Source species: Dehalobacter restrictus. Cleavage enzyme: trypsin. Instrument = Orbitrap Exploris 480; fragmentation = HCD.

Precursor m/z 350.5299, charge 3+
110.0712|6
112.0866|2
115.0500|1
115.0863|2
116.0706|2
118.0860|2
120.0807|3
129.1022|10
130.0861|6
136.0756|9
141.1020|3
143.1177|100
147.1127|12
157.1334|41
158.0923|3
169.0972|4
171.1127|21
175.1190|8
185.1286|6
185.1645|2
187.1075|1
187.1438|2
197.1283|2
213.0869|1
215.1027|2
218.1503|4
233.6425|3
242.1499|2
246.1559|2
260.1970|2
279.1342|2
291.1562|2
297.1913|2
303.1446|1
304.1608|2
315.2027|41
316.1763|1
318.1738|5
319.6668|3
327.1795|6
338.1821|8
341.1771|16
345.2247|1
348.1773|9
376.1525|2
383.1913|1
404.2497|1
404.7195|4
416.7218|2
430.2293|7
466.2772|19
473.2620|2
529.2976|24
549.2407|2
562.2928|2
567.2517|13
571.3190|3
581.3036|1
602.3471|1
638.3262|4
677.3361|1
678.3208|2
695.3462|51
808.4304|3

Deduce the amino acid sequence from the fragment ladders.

For precursor m/z 350.5299 and charge 3+: neutral mass 1048.568 Da.

For the y series, read from the C-terminus and start from water plus a proton (19.018):
y1 147.1127: +128.0949 = K
y3 466.2772: +319.1645 = a gap (could be R + Y, in either order)
y4 581.3036: +115.0264 = D
y5 638.3262: +57.0226 = G
y6 695.3462: +57.0200 = G
y7 808.4304: +113.0842 = L/I
What is left from the last y ion to MH+: 241.14 = a gap (could be L/I + Q, in either order)

b series, read from the N-terminus, beginning at a proton (1.007):
b2 171.1127: +170.1054 = a gap (could be A + V, or G + L/I, in either order)
b3 242.1499: +71.0372 = A

Putting the steps together: <170.1054>ALGGD<319.1645>K. This is not a full sequence. Any L could be I.

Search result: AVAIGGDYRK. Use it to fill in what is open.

AV accounts for the 170.1054 gap (calc. 170.106).
YR accounts for the 319.1645 gap (calc. 319.164).
Total: 1048.567 Da calculated, 1048.568 Da from the precursor.

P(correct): 99%
Marked peaks: immonium R-NH3 = 112.0866; internal-GG = 115.0500; y1-H2O+ = 129.1022; y1-NH3+ = 130.0861; immonium Y = 136.0756; a2+ = 143.1177; y1+ = 147.1127; internal-AI-CO = 157.1334; b2+ = 171.1127; internal-AI = 185.1286; y3++ = 233.6425; b3+ = 242.1499; y4++ = 291.1562; y5++ = 319.6668; y6++ = 348.1773; y7++ = 404.7195; y3+ = 466.2772; y4+ = 581.3036; y5+ = 638.3262; y6-H2O+ = 677.3361; y6-NH3+ = 678.3208; y6+ = 695.3462; y7+ = 808.4304